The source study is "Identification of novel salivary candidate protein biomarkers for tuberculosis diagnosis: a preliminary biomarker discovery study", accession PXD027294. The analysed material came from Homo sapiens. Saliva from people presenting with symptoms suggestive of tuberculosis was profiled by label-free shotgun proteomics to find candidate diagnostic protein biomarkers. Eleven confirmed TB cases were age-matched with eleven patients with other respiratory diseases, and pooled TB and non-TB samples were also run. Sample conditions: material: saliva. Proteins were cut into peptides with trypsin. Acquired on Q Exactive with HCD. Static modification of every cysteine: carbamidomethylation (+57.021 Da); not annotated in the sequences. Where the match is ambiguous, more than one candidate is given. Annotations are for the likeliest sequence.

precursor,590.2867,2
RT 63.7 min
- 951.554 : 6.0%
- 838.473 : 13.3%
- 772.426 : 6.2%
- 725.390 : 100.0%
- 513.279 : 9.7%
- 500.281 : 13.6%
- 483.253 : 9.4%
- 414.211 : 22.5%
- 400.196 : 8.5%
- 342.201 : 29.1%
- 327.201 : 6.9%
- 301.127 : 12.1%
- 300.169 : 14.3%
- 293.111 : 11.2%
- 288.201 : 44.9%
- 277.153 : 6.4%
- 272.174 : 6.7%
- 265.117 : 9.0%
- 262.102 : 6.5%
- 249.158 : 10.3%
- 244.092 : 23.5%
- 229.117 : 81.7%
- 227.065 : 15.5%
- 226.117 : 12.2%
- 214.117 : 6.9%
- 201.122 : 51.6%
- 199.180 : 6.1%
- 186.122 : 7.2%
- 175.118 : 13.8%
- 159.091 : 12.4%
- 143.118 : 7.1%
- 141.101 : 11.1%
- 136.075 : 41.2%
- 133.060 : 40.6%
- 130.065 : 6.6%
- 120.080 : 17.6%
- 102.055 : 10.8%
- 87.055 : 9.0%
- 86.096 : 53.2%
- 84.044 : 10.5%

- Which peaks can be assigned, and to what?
  y1 = 133.060, y2 = 262.102, b2 = 300.169, b3 = 414.211, b4 = 513.279, y2-H2O = 244.092, a2 = 272.174, NVI internal = 327.201, WNV internal = 400.196, imm. E-H2O = 84.044, imm. L/I = 86.096, imm. N = 87.055, imm. E = 102.055, imm. Y = 136.075, imm. W = 159.091

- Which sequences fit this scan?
  #1 IWNVIYEEN (prob. 0.99)

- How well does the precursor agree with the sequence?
  Error in ppm: -1.6 (calculated m/z 590.2877).

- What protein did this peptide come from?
  ERO1-like protein alpha (ERO1A, Q96HE7), residues 199 to 207.

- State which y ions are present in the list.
  y1 and y2.

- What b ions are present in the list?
  b2, b3 and b4.